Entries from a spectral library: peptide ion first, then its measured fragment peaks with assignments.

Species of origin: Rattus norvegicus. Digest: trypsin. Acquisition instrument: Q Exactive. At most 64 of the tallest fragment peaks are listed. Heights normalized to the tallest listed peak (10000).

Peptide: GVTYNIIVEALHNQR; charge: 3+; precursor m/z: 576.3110
(120.080,5527)
(129.102,10000) [a2]
(136.075,3696) [imm Y]
(147.113,1162)
(155.081,945)
(157.097,3225) [b2]
(173.091,1644) [int. EA-CO]
(175.118,1061) [y1]
(185.164,1276)
(199.180,1096)
(200.138,3687) [int. NI-CO]
(201.086,1469) [int. EA]
(228.135,2461) [int. NI]
(233.163,967)
(237.124,5630) [int. TY-CO]
(240.134,1204) [b3-H2O]
(258.143,1490) [b3]
(265.117,2007) [int. TY]
(278.111,2742) [int. YN]
(333.190,2009)
(341.220,1133) [int. NII]
(379.163,2820) [int. TYN]
(391.196,1110) [int. YNI]
(417.221,1787) [y3]
(483.759,1031) [y8(2+)]
(492.247,1142) [int. TYNI]
(540.302,981) [y9(2+)]
(554.280,4036) [y4]
(667.359,2129) [y5]
(672.343,916)
(689.363,1539)
(738.402,3652) [y6]
(739.394,1219)
(802.442,1032)
(803.453,1270)
(867.449,5854) [y7]
(966.504,6875) [y8]
(1079.596,4424) [y9]
Posterior probability: 99%